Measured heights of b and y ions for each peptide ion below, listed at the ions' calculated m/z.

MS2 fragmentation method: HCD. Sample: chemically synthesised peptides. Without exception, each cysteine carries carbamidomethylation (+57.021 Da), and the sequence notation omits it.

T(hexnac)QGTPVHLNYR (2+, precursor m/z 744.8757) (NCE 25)
	338.182  0.060 y2
	449.748  0.080 y7 2+
	452.225  0.070 y3
	528.783  0.310 y9 2+
	565.309  0.170 y4
	702.368  0.180 y5
	898.489  1.000 y7
	1056.558  0.500 y9

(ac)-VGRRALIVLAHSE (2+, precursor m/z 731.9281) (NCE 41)
	148.060  0.100 y1
	235.092  0.180 y2
	348.219  0.190 b6 2+
	355.209  0.310 b3
	372.151  0.960 y3
	404.761  0.430 b7 2+
	443.188  0.150 y4
	454.295  0.890 b8 2+
	510.837  1.000 b9 2+
	546.356  0.610 b10 2+
	556.273  0.070 y5
	582.347  0.050 b5
	614.885  0.310 b11 2+
	658.401  0.100 b12 2+
	661.389  0.210 y12 2+
	695.431  0.080 b6
	808.515  0.170 b7
	907.584  0.230 b8
	1020.668  0.340 b9
	1091.705  0.440 b10

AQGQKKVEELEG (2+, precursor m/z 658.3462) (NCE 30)
	200.103  1.000 b2
	205.082  0.210 y2
	257.124  0.150 b3
	318.166  0.230 y3
	370.724  0.020 b7 2+
	385.183  0.120 b4
	435.246  0.070 b8 2+
	447.209  0.040 y4
	499.767  0.310 b9 2+
	513.278  0.050 b5
	530.288  0.060 y9 2+
	556.309  0.810 b10 2+
	558.798  0.280 y10 2+
	620.830  0.880 b11 2+
	622.828  0.130 y11 2+
	740.441  0.190 b7
	803.415  0.110 y7
	869.484  0.240 b8
	931.509  0.120 y8
	998.527  0.290 b9
	1059.568  0.020 y9
	1111.611  0.190 b10
	1116.589  0.340 y10

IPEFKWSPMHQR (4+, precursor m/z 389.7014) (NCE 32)
	175.119  0.250 y1
	211.144  0.020 b2
	220.622  0.170 y3 2+
	286.142  0.090 y4 2+
	303.178  0.300 y2
	334.668  0.450 y5 2+
	357.184  0.020 y8 3+
	378.185  0.180 y6 2+
	406.206  0.020 y9 3+
	440.236  0.720 y3
	449.221  0.020 y10 3+
	471.224  0.060 y7 2+
	481.571  0.190 y11 3+
	535.272  0.200 y8 2+
	571.277  0.410 y4
	608.806  0.120 y9 2+
	668.330  1.000 y5
	673.327  0.100 y10 2+
	755.362  0.680 y6
	941.441  0.580 y7
	1069.536  0.040 y8

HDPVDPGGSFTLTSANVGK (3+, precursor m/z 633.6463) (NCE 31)
	147.113  0.060 y1
	204.134  0.230 y2
	253.093  0.690 b2
	303.203  0.140 y3
	331.151  0.060 b6 2+
	338.685  0.010 y7 2+
	359.661  0.080 b7 2+
	388.172  0.130 b8 2+
	417.246  0.150 y4
	431.688  0.080 b9 2+
	449.214  0.160 b4
	488.283  0.180 y5
	505.222  0.010 b10 2+
	519.285  0.020 y10 2+
	555.746  0.120 b11 2+
	564.241  1.000 b5
	575.315  0.450 y6
	612.288  0.010 b12 2+
	661.294  0.020 b6
	662.812  0.040 b13 2+
	668.349  0.050 y14 2+
	676.362  0.950 y7
	718.315  0.090 b7
	775.337  0.270 b8
	789.446  0.470 y8
	862.369  0.420 b9
	890.494  0.440 y9
	1009.437  0.100 b10
	1037.563  0.080 y10
	1110.485  0.070 b11
	1124.595  0.020 y11
	1181.616  0.010 y12
	1223.569  0.020 b12
	1238.638  0.010 y13

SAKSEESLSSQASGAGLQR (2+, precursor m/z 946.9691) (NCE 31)
	159.076  0.040 b2
	175.119  0.190 y1
	287.171  0.140 b3
	303.178  0.090 y2
	374.203  0.270 b4
	416.262  0.050 y3
	473.283  0.180 y4
	503.246  0.190 b5
	544.320  0.090 y5
	601.342  0.240 y6
	632.289  0.210 b6
	688.374  0.340 y7
	719.321  0.140 b7
	759.411  0.380 y8
	832.405  0.160 b8
	859.913  0.020 b18 2+
	867.935  0.340 y17 2+
	887.469  0.230 y9
	903.453  0.050 y18 2+
	919.437  0.080 b9
	974.501  0.520 y10
	1006.469  0.050 b10
	1061.533  1.000 y11
	1134.527  0.040 b11
	1174.617  0.370 y12
	1205.564  0.060 b12
	1261.650  0.650 y13
	1292.596  0.020 b13
	1390.692  0.350 y14
	1420.655  0.030 b15
	1519.735  0.240 y15
	1590.761  0.040 b17
	1606.767  0.520 y16